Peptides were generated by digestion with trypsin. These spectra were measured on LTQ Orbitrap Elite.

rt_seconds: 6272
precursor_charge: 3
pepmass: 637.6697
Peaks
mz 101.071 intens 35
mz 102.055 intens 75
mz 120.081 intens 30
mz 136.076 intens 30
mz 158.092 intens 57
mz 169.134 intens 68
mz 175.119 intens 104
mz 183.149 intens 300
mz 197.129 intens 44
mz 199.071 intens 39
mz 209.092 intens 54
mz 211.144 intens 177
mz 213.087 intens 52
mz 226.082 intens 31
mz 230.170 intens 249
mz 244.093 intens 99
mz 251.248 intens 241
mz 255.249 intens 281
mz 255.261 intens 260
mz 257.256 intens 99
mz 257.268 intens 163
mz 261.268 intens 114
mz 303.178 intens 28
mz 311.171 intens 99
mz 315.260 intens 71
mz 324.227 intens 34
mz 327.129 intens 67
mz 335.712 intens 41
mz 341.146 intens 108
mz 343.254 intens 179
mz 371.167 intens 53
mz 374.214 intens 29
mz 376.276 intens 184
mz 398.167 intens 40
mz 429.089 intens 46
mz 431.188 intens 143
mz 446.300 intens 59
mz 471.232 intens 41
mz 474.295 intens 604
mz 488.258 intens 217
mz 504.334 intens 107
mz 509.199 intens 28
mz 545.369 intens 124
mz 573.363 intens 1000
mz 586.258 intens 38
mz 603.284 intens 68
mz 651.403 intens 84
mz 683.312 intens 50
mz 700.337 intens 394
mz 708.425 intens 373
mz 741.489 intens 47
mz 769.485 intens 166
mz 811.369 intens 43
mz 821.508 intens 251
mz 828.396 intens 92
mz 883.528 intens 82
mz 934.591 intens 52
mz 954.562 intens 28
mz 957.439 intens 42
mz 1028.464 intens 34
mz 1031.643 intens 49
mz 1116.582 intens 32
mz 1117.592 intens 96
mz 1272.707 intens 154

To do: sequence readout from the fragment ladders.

At charge 3+, a precursor m/z of 637.6697 gives a neutral mass of 1909.987 Da.

y ladder (C-terminus first), start = water + proton (19.018):
y1 175.119: +156.101 = R
y2 303.178: +128.059 = Q
y3 374.214: +71.036 = A
y4 488.258: +114.044 = N
y5 603.284: +115.026 = D
y6 700.337: +97.053 = P
y7 828.396: +128.059 = Q
y8 957.439: +129.043 = E
Between the last y ion and the whole peptide (MH+): 953.56 = an open gap

b series, N-terminal end first, starting from the mass of a proton (1.007):
b1 343.254: +342.247 = L/I with the terminal +229.16
b2 474.295: +131.041 = M
b3 573.363: +99.068 = V
b5 769.485: +196.122 = a gap that fits P + V (order open)
b6 883.528: +114.043 = N
b7 954.562: +71.034 = A

What the steps support is [TMT6plex]-LMV[196.122 Da]NAEQPDNAQR; they leave the rest open. Any L could be I.

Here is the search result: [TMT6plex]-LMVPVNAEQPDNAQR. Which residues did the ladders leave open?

PV accounts for the 196.122 gap (calc. 196.121).
The whole peptide comes to 1909.988 Da, against 1909.987 measured.

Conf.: 0.99
Peak labels:
m/z 175.12: y1
m/z 303.18: y2
m/z 374.21: y3
m/z 488.26: y4
m/z 603.28: y5
m/z 700.34: y6
m/z 828.40: y7
m/z 957.44: y8
m/z 343.25: b1
m/z 474.30: b2
m/z 573.36: b3
m/z 769.49: b5
m/z 883.53: b6
m/z 954.56: b7
m/z 158.09: y1-17
m/z 471.23: y4-17
m/z 586.26: y5-17
m/z 683.31: y6-17
m/z 811.37: y7-17
m/z 315.26: a1
m/z 446.30: a2
m/z 545.37: a3
m/z 741.49: a5
m/z 169.13: internal-VP-28
m/z 197.13: internal-VP
m/z 213.09: internal-PD
m/z 311.17: internal-PVN
m/z 327.13: internal-PDN
m/z 341.15: internal-QPD
m/z 398.17: internal-PDNA
m/z 101.07: Q immonium
m/z 102.06: E immonium
m/z 230.17: tag ion